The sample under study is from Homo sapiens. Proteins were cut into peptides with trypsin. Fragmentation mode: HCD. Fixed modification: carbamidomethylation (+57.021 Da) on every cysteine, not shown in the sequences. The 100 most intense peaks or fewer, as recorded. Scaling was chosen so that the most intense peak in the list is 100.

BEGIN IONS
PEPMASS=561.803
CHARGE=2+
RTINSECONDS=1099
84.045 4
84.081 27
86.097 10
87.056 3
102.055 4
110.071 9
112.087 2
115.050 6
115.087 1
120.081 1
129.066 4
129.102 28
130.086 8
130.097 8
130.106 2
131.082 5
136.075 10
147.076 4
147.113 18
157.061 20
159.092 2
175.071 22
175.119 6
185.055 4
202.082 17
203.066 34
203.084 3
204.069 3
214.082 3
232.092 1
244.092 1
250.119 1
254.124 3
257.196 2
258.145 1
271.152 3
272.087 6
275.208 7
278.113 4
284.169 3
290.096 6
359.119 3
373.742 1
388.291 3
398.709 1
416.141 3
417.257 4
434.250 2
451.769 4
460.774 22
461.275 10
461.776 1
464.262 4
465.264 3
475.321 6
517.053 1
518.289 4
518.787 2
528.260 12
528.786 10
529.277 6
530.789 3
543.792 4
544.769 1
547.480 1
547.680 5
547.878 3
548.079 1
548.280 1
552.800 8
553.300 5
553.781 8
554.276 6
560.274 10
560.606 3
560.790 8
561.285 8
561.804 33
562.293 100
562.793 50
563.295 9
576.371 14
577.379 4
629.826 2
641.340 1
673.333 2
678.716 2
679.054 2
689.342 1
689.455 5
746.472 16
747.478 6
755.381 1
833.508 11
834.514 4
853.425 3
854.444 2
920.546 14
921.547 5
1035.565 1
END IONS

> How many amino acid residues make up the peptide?
Its length is 11 residues.

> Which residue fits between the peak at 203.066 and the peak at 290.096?
Observed difference: 87.030. Matching residue: serine (S). Residue mass: 87.032.

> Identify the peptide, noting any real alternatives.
{"SDSSGLTSLKK": "99%"}

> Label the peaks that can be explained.
y1 at 147.113, y2 at 275.208, y3 at 388.291, y4 at 475.321, y5 at 576.371, y6 at 689.455, y7 at 746.472, y7++ at 373.742, y8 at 833.508, y8++ at 417.257, y9 at 920.546, y9++ at 460.774, y10 at 1035.565, y10++ at 518.289, b2 at 203.066, b3 at 290.096, y1-H2O at 129.102, y1-NH3 at 130.086, y2-H2O at 257.196, y9-H2O++ at 451.769, b2-H2O at 185.055, b3-H2O at 272.087, b4-H2O at 359.119, b5-H2O at 416.141, a2 at 175.071, p-H2O++ at 552.800, p++ at 561.804, int. SSG-H2O at 214.082, int. SSG at 232.092, int. SGL at 258.145, K-NH3 immonium at 84.081, L/I immonium at 86.097, y1-H2O isotope at 130.106, b2 isotope at 204.069, y9++ isotope at 461.275, y9++ 2nd isotope at 461.776, y10++ isotope at 518.787, p-H2O++ isotope at 553.300, y5 isotope at 577.379, y7 isotope at 747.478, y8 isotope at 834.514, y9 isotope at 921.547

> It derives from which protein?
Nucleolar protein 8 (NOL8, Q76FK4), residues 712 to 722.

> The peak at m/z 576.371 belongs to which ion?
Peak m/z 576.371 -> y5: the last 5 residues (TSLKK), charge 1+.

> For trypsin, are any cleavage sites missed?
The peptide has 1, after K10.

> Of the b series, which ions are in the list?
b2 and b3.